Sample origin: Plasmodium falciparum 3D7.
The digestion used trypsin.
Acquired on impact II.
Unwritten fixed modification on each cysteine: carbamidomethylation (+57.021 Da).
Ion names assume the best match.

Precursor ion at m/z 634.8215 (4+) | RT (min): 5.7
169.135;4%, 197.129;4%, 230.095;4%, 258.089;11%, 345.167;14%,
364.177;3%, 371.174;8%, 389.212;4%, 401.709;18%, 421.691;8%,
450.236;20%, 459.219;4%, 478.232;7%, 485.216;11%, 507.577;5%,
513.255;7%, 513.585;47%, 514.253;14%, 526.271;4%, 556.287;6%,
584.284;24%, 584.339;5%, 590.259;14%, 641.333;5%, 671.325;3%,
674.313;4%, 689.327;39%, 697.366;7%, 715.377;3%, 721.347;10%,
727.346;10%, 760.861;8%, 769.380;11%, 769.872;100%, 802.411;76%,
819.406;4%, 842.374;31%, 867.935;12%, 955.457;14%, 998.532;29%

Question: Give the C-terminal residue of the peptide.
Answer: Lysine, written K.

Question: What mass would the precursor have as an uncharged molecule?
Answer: Neutral mass: 2535.257 Da; formula: (m/z − 1.00728) × 4.

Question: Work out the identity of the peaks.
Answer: 389.212 is y(4) | 526.271 is y(5) | 727.346 is y(8) | 364.177 is y(8)^2+ | 842.374 is y(9) | 421.691 is y(9)^2+ | 955.457 is y(10) | 478.232 is y(10)^2+ | 641.333 is y(13)^2+ | 721.347 is y(14)^2+ | 769.872 is y(15)^2+ | 513.585 is y(15)^3+ | 819.406 is y(16)^2+ | 867.935 is y(17)^2+ | 459.219 is b(4) | 590.259 is b(5) | 689.327 is b(6) | 345.167 is b(6)^2+ | 802.411 is b(7) | 401.709 is b(7)^2+ | 450.236 is b(8)^2+ | 998.532 is b(9) | 760.861 is y(15)-H2O^2+ | 169.135 is int. PV-CO | 197.129 is int. PV | 230.095 is int. PC-CO | 258.089 is int. PC | 371.174 is int. PCL | 485.216 is int. PCLN | 584.284 is int. PCLNV | 697.366 is int. PCLNVI

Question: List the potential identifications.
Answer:
- KSDQMVLPVPCLNVIN[Deamidated]GGSHAGNK, probability 99%

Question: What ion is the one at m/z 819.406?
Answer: The signal at m/z 819.406 is annotated y(16)^2+: the last 16 residues (VPCLNVINGGSHAGNK), charge 2+.